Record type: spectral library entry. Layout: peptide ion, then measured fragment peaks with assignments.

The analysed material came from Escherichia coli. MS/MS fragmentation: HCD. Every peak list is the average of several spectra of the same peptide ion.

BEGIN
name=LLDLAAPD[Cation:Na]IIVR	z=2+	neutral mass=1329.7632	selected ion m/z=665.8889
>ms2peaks
110.071; 12.0
112.087; 7.4 (R-NH3 immonium)
116.071; 7.9
120.081; 20.7
129.102; 18.5
130.087; 26.2
136.076; 8.7
147.113; 20.8
157.133; 6.9 (int(LA-CO))
158.092; 8.9 (y1-NH3)
175.119; 100.0 (y1)
183.149; 11.8
185.092; 14.4
185.129; 7.3 (int(LA))
185.165; 8.9
187.144; 8.6
199.181; 27.6 (a2)
201.123; 8.9
203.103; 15.1
218.150; 13.2
227.176; 11.5 (b2)
257.161; 8.9 (y2-NH3)
274.187; 9.0 (y2)
298.178; 6.1
342.203; 22.2 (b3)
364.184; 19.0 (int(D[Cation:Na]II))
495.292; 65.0 (y9++)
500.355; 39.9 (y4)
552.807; 11.7 (y10++)
601.307; 18.3
609.346; 11.4 (y11++)
717.394; 6.8 (y6-NH3)
734.414; 5.9 (y6)
759.439; 14.9
787.464; 7.9
788.430; 7.9 (y7-NH3)
816.465; 6.9
832.428; 9.5
840.506; 9.0
859.468; 13.7 (y8-NH3)
911.545; 12.4
916.516; 6.0 (a9)
929.548; 6.4
944.506; 13.6 (b9)
967.593; 14.6
968.558; 8.9
969.554; 12.9
972.557; 7.3 (y9-NH3)
998.571; 11.3
1011.585; 7.8
1012.594; 17.2
1013.596; 21.9
1029.597; 14.9 (a10)
1044.573; 10.7
1057.595; 11.3 (b10)
1083.644; 11.4
1087.583; 15.1 (y10-NH3)
1125.680; 7.1
1126.682; 16.2
1128.664; 38.0 (a11)
1154.673; 10.0
1156.659; 11.6 (b11)
1200.672; 7.8
1308.778; 7.9
END
Posterior probability: 99%